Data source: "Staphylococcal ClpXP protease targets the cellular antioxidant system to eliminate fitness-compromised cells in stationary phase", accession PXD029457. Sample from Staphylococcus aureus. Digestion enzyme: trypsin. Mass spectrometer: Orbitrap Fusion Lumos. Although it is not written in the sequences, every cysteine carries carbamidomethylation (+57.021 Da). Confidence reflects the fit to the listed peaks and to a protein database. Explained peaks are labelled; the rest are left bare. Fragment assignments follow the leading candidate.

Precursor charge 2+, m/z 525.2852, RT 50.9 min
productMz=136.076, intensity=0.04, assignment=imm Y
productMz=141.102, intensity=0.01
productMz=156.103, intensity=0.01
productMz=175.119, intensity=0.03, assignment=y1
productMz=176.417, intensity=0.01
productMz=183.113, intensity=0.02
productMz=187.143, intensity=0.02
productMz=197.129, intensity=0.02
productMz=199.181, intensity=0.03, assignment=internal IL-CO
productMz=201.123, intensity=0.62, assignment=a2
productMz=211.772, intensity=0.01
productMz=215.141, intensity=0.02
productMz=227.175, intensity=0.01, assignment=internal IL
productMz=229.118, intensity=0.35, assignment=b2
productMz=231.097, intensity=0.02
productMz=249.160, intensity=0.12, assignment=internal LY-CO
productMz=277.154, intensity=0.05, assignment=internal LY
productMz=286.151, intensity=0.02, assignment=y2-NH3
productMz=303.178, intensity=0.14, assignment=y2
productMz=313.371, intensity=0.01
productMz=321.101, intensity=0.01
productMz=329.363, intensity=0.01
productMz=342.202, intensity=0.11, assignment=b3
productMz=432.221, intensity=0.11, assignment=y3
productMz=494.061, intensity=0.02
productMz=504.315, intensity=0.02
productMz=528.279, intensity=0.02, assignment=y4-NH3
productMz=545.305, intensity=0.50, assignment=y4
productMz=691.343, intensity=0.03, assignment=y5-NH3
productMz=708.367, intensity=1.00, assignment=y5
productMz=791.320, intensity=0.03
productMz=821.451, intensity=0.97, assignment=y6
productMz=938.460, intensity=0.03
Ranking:
- DILYIEQR [99%]
Chemical formula: C47H76N12O15; Precursor mass error: +0.5 ppm; Matched intensity: 94%; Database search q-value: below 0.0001; Observed mass: 1048.556 Da; Residues whose order the peaks leave open: D1-I2